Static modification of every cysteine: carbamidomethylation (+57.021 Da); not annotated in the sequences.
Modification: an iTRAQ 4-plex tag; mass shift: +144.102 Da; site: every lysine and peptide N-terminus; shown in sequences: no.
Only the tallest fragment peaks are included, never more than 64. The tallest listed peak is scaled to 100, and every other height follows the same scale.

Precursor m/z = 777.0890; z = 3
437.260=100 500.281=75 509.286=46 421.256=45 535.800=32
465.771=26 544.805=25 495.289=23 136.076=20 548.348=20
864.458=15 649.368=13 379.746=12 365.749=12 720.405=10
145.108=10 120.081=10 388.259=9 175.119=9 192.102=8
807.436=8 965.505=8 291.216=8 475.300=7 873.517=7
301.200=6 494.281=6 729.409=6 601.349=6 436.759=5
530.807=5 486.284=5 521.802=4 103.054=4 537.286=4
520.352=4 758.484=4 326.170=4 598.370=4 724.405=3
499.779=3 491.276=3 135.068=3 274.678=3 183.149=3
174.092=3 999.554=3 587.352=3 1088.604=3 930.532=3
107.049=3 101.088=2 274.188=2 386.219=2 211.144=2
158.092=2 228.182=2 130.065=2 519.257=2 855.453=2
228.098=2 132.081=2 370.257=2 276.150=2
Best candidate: MKPLDGSALYTGSALDFVR
Confidence in the match: near certain, 99%
Calculated mass: 2328.2391 Da | Mass error: +2.6 ppm | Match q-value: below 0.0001 | Measured neutral mass: 2328.245 Da | Residues the ladder does not order: P3-L4, L15-D16
Explained peaks: 175.119 y1; 274.188 y2; 421.256 y3; 649.368 y5; 720.405 y6; 807.436 y7; 864.458 y8; 965.505 y9; 276.150 b1; 548.348 b2; 274.678 b2^2; 758.484 b4; 379.746 b4^2; 873.517 b5; 437.260 b5^2; 930.532 b6; 465.771 b6^2; 509.286 b7^2; 1088.604 b8; 544.805 b8^2; 601.349 b9^2; 158.092 y1-NH3; 519.257 y4-NH3; 999.554 b7-H2O; 500.281 b7-H2O^2; 535.800 b8-H2O^2; 520.352 a2; 183.149 int PL-CO; 211.144 int PL; 326.170 int PLD; 370.257 int KP; 598.370 int KPLD; 120.081 F immonium; 136.076 Y immonium; 145.108 whole tag

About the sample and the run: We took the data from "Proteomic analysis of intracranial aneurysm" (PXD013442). The specimen is from Homo sapiens. Experimental condition: material: brain vessel tissue; groups in itraq mix: control and three intracranial aneurysm subgroups (pooled). Proteolytic enzyme: trypsin. For these measurements the instrument was LTQ Orbitrap and fragmentation was done by HCD.